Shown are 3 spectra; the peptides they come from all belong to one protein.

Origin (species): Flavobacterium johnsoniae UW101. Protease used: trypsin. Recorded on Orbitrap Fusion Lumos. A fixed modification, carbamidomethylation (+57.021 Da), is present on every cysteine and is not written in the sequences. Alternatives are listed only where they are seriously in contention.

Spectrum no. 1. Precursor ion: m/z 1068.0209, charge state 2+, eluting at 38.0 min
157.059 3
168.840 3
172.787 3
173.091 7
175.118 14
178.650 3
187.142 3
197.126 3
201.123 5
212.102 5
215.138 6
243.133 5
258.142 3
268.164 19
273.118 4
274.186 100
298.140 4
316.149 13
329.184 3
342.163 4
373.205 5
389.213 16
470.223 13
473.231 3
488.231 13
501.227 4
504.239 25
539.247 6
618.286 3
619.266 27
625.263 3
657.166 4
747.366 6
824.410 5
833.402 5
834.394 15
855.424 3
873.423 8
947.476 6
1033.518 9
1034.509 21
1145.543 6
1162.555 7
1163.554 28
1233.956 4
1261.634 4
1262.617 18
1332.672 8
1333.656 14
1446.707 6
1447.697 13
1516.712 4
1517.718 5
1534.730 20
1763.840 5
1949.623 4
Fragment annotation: {"y1 +R": 175.12, "y2 +V": 274.19, "y3 +D": 389.21, "y4 +D": 504.24, "y5 +N[Deamidated]": 619.27, "y6 +K": 747.37, "y7 +S": 834.39, "y8 +L": 947.48, "y9 +S": 1034.51, "y10 +E": 1163.55, "y11 +V": 1262.62, "y12 +A": 1333.66, "y13 +N": 1447.70, "y14 +S": 1534.73, "y15(2+) +L": 824.41, "b2 +AT": 173.09, "b4 +IS": 373.21, "b5 +D": 488.23, "b9": 873.42, "y10-H2O": 1145.54, "y14-H2O": 1516.71, "b3-H2O": 268.16, "b5-H2O": 470.22, "b9-H2O": 855.42, "TI-CO internal": 187.14, "TI-H2O internal": 197.13, "IS internal": 201.12, "TI internal": 215.14, "SNA internal": 273.12, "ISD-H2O internal": 298.14, "ISD internal": 316.15, "y14-H2O 13C": 1517.72}
Peptide: ATISDLSNAVESLSKN[Deamidated]DDVR 0.98

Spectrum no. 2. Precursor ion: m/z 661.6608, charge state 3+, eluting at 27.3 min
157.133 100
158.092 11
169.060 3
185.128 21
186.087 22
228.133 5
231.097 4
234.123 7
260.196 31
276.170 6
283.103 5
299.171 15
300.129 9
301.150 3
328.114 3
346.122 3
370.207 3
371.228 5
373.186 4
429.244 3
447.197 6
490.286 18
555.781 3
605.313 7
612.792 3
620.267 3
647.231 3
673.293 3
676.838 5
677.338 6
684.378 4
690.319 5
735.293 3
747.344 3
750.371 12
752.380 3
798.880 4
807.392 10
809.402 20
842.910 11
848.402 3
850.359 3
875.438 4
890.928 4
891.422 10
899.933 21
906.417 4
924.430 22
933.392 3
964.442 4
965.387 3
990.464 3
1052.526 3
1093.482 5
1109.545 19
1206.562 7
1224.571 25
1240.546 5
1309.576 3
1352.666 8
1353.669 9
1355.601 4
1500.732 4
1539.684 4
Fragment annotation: {"y2 +IK": 260.20, "y4 +TE": 490.29, "y5 +D": 605.31, "y6 +F": 752.38, "y7 +G": 809.40, "y8 +N[Deamidated]": 924.43, "y9 +K": 1052.53, "y10 +G": 1109.55, "y11 +D": 1224.57, "y11(2+)": 612.79, "y12 +K": 1352.67, "y12(2+)": 676.84, "y13(2+) +F": 750.37, "y14(2+) +N": 807.39, "y15(2+) +A": 842.91, "y16(2+) +N": 899.93, "b2 +AI": 185.13, "b3 +N": 299.17, "b4 +A": 370.21, "y3-H2O": 371.23, "y8-H2O": 906.42, "y11-H2O": 1206.56, "y14-NH3(2+)": 798.88, "y16-H2O(2+)": 890.93, "y16-NH3(2+)": 891.42, "a2": 157.13, "NA-CO internal": 158.09, "NA internal": 186.09, "IN internal": 228.13, "TE internal": 231.10, "FK internal": 276.17, "NAN internal": 300.13, "KDG internal": 301.15, "DTE-H2O internal": 328.11, "DTE internal": 346.12, "KDGK internal": 429.24, "NANF internal": 447.20, "y12(2+) 13C": 677.34, "y12 13C": 1353.67}
Peptide: AINANFKDGKN[Deamidated]GFDTEIK 0.99

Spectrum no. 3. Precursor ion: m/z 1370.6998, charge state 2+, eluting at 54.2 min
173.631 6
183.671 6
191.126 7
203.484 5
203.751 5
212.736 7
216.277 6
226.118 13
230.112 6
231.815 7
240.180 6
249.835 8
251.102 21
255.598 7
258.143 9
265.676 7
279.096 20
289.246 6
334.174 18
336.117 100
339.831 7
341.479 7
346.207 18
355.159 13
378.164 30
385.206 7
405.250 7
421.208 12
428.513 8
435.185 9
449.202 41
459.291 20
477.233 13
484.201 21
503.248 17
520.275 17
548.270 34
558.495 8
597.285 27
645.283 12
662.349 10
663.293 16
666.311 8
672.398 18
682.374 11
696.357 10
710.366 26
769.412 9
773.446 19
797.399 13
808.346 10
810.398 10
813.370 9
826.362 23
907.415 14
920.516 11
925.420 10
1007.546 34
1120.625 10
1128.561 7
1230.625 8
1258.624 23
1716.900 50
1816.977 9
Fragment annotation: {"y3 +AQK": 346.21, "y4 +I": 459.29, "y6 +NV": 672.40, "y7 +T": 773.45, "y8 +F": 920.52, "y9 +S": 1007.55, "y10 +L": 1120.63, "y15": 1716.90, "b2 +DY": 279.10, "b3 +G": 336.12, "b4 +L": 449.20, "b5 +V": 548.27, "b6 +N[Deamidated]": 663.29, "b7 +Y": 826.36, "b8 +V": 925.42, "y2-NH3": 258.14, "b6-H2O": 645.28, "b7-H2O": 808.35, "b8-H2O": 907.42, "a2": 251.10, "a4": 421.21, "a5": 520.28, "PQ internal": 226.12, "YGL internal": 334.17, "PQE internal": 355.16, "VN[Deamidated]Y internal": 378.16, "GLVN[Deamidated] internal": 385.21, "VN[Deamidated]YV internal": 477.23, "PQEE internal": 484.20, "PQEEL internal": 597.29, "PQEELL internal": 710.37}
Peptide: DYGLVN[Deamidated]YVVPQEELLSFTNVIAQK 0.99

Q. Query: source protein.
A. Enoyl-CoA hydratase/isomerase (Fjoh_0936, A5FLF7).

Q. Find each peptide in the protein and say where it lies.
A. ATISDLSNAVESLSKNDDVR (31-50), DYGLVNYVVPQEELLSFTNVIAQK (176-199), AINANFKDGKNGFDTEIK (214-231).

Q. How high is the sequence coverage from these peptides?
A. Out of 260 residues, 62; that is 24%.